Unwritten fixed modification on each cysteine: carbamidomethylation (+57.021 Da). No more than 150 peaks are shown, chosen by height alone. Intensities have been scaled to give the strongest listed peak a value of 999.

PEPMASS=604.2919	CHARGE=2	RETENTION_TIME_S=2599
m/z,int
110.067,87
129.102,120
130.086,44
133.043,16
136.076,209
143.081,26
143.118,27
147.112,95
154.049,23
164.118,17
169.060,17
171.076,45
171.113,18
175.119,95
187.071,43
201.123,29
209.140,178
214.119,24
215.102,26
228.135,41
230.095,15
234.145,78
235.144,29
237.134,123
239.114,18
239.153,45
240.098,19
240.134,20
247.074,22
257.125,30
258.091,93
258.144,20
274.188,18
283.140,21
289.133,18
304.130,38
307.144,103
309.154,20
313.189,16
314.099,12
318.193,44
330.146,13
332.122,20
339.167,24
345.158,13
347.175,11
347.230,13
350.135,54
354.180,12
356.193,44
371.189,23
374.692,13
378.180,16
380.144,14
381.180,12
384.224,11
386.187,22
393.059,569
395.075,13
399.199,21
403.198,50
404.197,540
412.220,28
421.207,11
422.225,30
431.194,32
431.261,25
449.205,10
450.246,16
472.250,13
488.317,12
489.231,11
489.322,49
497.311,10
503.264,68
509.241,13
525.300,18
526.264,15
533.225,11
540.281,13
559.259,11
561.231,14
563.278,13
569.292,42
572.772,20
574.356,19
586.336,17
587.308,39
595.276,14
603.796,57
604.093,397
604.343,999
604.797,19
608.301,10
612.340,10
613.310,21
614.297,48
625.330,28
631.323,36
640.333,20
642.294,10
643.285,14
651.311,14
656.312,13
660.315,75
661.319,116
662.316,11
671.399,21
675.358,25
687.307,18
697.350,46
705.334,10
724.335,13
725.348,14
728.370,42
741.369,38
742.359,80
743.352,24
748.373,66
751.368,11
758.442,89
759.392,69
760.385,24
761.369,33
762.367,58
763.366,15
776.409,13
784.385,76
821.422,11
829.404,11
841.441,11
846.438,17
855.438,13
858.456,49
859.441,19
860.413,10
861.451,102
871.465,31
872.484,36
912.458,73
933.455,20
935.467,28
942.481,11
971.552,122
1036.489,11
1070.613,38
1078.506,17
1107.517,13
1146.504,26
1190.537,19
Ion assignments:
  147.11 y1
  307.14 y2
  404.20 y3
  503.26 y4
  631.32 y5
  858.46 y7
  187.07 b2
  350.14 b3
  449.21 b4
  129.10 y1-H2O
  130.09 y1-NH3
  289.13 y2-H2O
  386.19 y3-H2O
  614.30 y5-NH3
  742.36 y6-NH3
  169.06 b2-H2O
  332.12 b3-H2O
  431.19 b4-H2O
  687.31 b6-H2O
  421.21 a4
  356.19 internal VQQ
  133.04 immonium C(cam)
  136.08 immonium Y
Sequences that fit:
1. EGYVQQVPCK	99%
PTMs: only the fixed ones
Intensity explained: 23%
Observed mass: 1206.569 Da

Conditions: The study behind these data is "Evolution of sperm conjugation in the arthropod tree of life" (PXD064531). Sample conditions: organism: Cuerna striata; material: spermatostyles (pooled from several males); extract: SDS-PAGE gel slice, in-gel tryptic digest; fraction: gel slice 3. The digesting enzyme was trypsin. Source instrument: Orbitrap Fusion Lumos.